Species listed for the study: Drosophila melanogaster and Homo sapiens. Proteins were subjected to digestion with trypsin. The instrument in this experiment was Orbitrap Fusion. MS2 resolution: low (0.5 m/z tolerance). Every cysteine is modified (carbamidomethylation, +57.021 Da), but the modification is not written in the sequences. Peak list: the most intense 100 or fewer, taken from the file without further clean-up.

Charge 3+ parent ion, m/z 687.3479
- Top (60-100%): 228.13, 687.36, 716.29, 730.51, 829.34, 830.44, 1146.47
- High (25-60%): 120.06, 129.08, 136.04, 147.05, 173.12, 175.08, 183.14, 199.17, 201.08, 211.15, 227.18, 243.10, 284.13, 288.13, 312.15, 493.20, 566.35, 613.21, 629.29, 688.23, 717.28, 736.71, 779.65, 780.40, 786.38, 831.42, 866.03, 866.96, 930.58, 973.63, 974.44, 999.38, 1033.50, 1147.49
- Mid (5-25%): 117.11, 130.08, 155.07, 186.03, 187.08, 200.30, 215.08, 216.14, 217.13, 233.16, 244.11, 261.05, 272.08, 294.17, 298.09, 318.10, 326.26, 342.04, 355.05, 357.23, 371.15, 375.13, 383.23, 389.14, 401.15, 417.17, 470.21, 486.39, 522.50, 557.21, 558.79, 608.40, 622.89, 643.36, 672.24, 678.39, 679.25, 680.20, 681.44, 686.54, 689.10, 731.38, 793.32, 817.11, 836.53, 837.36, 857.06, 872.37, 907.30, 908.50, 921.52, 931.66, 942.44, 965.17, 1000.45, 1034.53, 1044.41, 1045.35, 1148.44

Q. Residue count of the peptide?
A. 20 residues in total.

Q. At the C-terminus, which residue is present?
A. Lysine (K)

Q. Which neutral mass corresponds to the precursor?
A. Applying (m/z − 1.00728) × 3 yields 2059.022 Da.

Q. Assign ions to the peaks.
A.
mz,ion
120.06,imm(F)
129.08,y(1)-H2O+
147.05,y(1)+
173.12,a(2)+
183.14,b(2)-H2O+ or y(3)++
201.08,b(2)+
294.17,y(2)+
312.15,b(3)-H2O+
383.23,b(4)-H2O+
401.15,b(4)+
493.20,y(5)+
608.40,y(6)+
622.89,y(12)++
679.25,y(7)+
730.51,y(14)++
779.65,y(15)++
830.44,y(16)++
866.03,y(17)++
907.30,y(9)+
930.58,y(18)++
974.44,y(19)++
1044.41,y(10)+

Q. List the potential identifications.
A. LSEATVSQSIHDIADGAAFK
P(correct): 99%